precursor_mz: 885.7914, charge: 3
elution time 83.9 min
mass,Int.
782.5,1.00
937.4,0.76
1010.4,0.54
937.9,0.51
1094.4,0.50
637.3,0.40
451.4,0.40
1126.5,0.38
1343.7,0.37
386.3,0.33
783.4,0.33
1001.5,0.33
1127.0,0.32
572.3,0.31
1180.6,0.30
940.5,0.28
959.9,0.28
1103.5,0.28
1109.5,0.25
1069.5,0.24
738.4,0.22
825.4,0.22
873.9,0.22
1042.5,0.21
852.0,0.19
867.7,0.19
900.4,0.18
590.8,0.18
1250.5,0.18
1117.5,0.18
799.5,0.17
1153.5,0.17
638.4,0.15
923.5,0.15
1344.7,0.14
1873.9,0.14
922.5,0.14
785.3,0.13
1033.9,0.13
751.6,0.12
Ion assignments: {"y4": 386.3, "y6 +SV": 572.3, "y8 +PL": 782.5, "y10 +GT": 940.5, "y14^2": 738.4, "y22^2": 1094.4, "b4": 751.6, "b8": 1109.5, "b9 +A": 1180.6, "b10 +Y": 1343.7, "b15": 1873.9, "b15^2": 937.4, "b17^2 +PL": 1042.5, "y10-18": 922.5, "y10-17": 923.5, "b19-18^2": 1126.5, "y8 isotope": 783.4, "b10 isotope": 1344.7}
Suggested sequence: (+304.21)-YGILGATEAYDEQGTPLSVGGPR (prob. 0.90)
Mods: a TMTpro tag on the N-terminus | Chemical formula: C111[13C]7H184N28[15N]2O39 | Theoretical neutral mass: 2654.3513 Da | Precursor error: +0.4 ppm | Share of listed intensity explained: 52% | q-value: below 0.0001 | Protein: Signal transduction response regulator / Tetratricopeptide repeat-containing protein (KY5_3854c, A0A291QB55) | Position in protein: 3-25 | Organism: Streptomyces formicae

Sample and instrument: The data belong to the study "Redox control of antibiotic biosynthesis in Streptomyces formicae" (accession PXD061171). The sample was prepared from Streptomyces formicae. For digestion, trypsin was used. Instrument: Orbitrap Eclipse (fragmentation by CID). Fragment masses are of low resolution, good to about 0.5 m/z.